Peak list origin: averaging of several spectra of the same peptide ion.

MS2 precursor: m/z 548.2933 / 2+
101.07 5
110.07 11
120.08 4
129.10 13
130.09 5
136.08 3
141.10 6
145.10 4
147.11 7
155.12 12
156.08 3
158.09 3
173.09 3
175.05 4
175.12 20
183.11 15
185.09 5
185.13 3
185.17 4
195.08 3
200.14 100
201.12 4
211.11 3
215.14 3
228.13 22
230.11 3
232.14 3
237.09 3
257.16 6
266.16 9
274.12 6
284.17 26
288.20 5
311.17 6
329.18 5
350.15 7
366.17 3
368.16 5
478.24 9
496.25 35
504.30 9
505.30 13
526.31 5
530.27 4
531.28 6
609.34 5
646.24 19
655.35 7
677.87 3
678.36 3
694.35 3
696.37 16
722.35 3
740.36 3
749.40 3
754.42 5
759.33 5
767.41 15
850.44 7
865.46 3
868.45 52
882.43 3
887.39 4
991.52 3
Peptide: NITASLPDHK
How sure: confident, 99%
Close rivals: none in contention
Mods: none
Monoisotopic mass: 1094.5720 Da
Backbone bonds with an ion: 7 of 9
Fragment assignments: 200.14 = a2, 868.45 = y8, 496.25 = y4, 284.17 = y2, 228.13 = b2, 696.37 = y6, 767.41 = y7, 183.11 = internal SL-H2O, 129.10 = y1-H2O, 110.07 = immonium H, 478.24 = y4-H2O, 266.16 = y2-H2O, 147.11 = y1, 350.15 = internal PDH, 850.44 = y8-H2O, 311.17 = b3-H2O, 609.34 = y5, 329.18 = b3, 130.09 = y1-NH3, 201.12 = internal SL, 145.10 = internal TA-CO, 678.36 = y6-H2O, 173.09 = internal TA, 215.14 = internal IT, 211.11 = b2-NH3, 749.40 = y7-H2O

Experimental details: Source species: Escherichia coli. Fragmentation used: HCD.